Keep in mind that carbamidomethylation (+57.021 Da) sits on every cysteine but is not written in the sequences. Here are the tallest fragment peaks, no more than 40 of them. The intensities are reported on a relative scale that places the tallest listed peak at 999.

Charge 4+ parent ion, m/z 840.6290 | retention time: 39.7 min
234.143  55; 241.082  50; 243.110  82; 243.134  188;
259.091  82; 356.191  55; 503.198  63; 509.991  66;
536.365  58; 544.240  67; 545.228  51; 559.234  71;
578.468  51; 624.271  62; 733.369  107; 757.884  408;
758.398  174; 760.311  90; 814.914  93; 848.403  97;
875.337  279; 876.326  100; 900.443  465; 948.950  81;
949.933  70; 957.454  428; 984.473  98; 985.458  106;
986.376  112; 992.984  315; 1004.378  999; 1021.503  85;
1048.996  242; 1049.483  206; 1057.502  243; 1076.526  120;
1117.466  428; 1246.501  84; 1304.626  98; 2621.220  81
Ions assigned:
234.14: y2
848.40: y7
1076.53: y9
1304.63: y11
757.88: y13^2
814.91: y14^2
900.44: y16^2
957.45: y17^2
992.98: y18^2
1057.50: y19^2
544.24: b4
760.31: b6
875.34: b7
1004.38: b8
1117.47: b9
559.23: b9^2
1246.50: b10
948.95: y17-NH3^2
984.47: y18-NH3^2
1049.00: y19-NH3^2
986.38: b8-H2O
241.08: internal-EE-H2O
243.11: internal-QN
243.13: internal-EL
259.09: internal-EE
Sequences that fit: {"EREESEDELEEANGNNPIDIEVDQNKESK": "99%"}
Mods: none | Calculated monoisotopic mass: 3358.4921 Da | Backbone bonds with an ion: 15 of 28 | From protein: REST corepressor 1 (RCOR1, Q9UKL0) | Location: 256-284 | Residues whose order the peaks leave open: E1-E4, S5-E6, G14-N15, P17-I18, D19-I20, E21-V22, D23-E27, S28-K29

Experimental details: The material is from Homo sapiens. Digest: trypsin. Fragment ions were generated by HCD.